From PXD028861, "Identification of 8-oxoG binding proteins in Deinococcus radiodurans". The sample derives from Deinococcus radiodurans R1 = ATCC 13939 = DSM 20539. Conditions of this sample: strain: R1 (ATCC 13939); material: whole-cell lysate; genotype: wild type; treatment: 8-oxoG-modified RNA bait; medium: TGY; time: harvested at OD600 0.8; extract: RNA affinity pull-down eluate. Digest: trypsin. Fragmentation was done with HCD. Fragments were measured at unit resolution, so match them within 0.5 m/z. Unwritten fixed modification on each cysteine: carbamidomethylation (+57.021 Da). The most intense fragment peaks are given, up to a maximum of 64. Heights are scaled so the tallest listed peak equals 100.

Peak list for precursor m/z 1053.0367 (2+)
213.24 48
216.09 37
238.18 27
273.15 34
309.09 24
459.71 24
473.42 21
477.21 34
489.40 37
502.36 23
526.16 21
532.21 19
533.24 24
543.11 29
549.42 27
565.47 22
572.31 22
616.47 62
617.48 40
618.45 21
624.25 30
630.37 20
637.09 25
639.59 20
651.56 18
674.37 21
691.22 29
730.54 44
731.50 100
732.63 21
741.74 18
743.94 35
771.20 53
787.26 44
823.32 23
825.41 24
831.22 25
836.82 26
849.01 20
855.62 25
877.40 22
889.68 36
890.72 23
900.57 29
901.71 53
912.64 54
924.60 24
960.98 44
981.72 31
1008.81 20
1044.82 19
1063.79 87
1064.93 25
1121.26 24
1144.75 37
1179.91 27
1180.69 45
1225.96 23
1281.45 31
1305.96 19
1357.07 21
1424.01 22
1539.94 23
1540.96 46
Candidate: LAPDPAPEAVYHLN(+0.98)GEAAIR [0.65]
Ion assignments: 616.47: y6+, 731.50: y7+, 981.72: y9+, 1144.75: y10+, 1540.96: y14+, 771.20: y14++, 912.64: y17++, 960.98: y18++, 565.47: b6+, 732.63: y7+ isotope